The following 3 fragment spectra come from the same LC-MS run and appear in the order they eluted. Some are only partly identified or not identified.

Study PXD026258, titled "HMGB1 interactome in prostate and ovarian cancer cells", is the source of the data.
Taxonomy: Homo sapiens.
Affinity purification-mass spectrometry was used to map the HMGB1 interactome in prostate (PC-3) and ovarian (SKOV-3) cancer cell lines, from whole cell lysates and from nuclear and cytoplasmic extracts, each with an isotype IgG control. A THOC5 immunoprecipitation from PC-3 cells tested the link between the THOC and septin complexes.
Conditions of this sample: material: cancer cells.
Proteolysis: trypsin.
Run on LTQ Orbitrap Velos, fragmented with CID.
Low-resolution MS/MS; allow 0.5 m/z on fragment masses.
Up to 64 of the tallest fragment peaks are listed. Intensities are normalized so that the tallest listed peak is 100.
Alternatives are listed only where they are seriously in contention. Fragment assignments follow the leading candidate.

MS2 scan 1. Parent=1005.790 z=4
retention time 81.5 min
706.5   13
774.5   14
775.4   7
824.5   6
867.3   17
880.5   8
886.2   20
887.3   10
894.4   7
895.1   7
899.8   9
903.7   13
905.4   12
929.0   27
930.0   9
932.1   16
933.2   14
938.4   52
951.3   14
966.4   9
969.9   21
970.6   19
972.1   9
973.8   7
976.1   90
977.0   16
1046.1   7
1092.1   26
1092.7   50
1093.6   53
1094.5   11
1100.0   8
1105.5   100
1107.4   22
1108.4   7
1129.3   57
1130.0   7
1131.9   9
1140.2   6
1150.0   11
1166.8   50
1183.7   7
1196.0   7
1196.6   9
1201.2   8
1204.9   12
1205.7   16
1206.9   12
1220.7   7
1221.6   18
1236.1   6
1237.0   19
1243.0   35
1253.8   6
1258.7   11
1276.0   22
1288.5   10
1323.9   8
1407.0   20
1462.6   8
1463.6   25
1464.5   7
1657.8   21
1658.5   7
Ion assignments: 774.5 (y6) | 1220.7 (y10) | 903.7 (y15++) | 1131.9 (y19++) | 1196.6 (y20++) | 1288.5 (y22++) | 1323.9 (y23++) | 1657.8 (y29++) | 1105.5 (y29+++) | 1129.3 (y30+++) | 1166.8 (y31+++) | 1243.0 (y33+++) | 1276.0 (y34+++) | 706.5 (b7) | 1107.4 (y9 or b21++) | 775.4 (y6 13C)
Best candidate: GHVDILAPTVQELAALEKEAQTSFLHLGYLPNQLFR as its M+1 isotope
Probability: 75%

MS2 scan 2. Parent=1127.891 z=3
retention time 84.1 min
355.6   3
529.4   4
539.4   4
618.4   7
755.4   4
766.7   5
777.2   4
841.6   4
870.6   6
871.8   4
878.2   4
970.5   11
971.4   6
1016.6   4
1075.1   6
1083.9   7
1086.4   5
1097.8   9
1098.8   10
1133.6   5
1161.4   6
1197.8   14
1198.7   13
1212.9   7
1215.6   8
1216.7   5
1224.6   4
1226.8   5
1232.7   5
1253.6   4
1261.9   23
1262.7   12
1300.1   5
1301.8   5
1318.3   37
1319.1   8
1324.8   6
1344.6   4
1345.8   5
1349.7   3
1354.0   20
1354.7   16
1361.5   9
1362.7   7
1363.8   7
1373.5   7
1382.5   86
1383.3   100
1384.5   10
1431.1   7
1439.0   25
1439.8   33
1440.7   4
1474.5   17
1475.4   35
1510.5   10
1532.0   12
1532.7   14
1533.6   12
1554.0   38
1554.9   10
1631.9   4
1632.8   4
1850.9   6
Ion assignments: 539.4 (y5) | 755.4 (y7) | 1086.4 (y10) | 1215.6 (y11) | 1532.7 (y14) | 766.7 (y14++) | 1631.9 (y15) | 1097.8 (y20++) | 1133.6 (y21++) | 1261.9 (y23++) | 1318.3 (y24++) | 1354.0 (y25++) | 1382.5 (y26++) | 1439.0 (y27++) | 1510.5 (y29++) | 1554.0 (y30++) | 618.4 (b6) | 1474.5 (b15) | 1083.9 (b21++) | 1344.6 (y12-H2O) | 970.5 (b10-NH3) | 1075.1 (b21-H2O++) | 1361.5 (b26-H2O++) | 1216.7 (y11 13C) | 1533.6 (y14 13C) | 1632.8 (y15 13C)
Best candidate: FQSAAIGALQEASEAYLVGLFEDTN[+0.9840]LCAIHAK
Probability: 85%

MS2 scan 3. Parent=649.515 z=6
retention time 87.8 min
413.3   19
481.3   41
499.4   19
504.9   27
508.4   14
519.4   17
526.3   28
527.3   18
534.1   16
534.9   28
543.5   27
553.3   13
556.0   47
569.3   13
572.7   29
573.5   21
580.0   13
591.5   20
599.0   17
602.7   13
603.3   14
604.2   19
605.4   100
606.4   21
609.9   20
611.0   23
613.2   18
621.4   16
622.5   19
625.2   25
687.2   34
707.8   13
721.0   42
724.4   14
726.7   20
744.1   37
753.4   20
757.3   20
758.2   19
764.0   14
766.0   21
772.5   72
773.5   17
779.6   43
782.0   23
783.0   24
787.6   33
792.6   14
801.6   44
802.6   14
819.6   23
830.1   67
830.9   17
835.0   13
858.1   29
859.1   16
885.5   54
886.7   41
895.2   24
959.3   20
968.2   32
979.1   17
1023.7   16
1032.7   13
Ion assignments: 744.1 (y14++) | 779.6 (y15++) | 830.1 (y16++) | 968.2 (y18++) | 556.0 (b12++) | 605.4 (b13++) | 687.2 (b14++) | 766.0 (b16++) | 801.6 (b17++) | 858.1 (b18++) | 979.1 (b20++) | 1032.7 (y19++ or y30+++)
Best candidate: TTSHGRVGATAAVYSAAILEYLTAEVLELAGNASKDLK as its M+1 isotope
Probability: 90%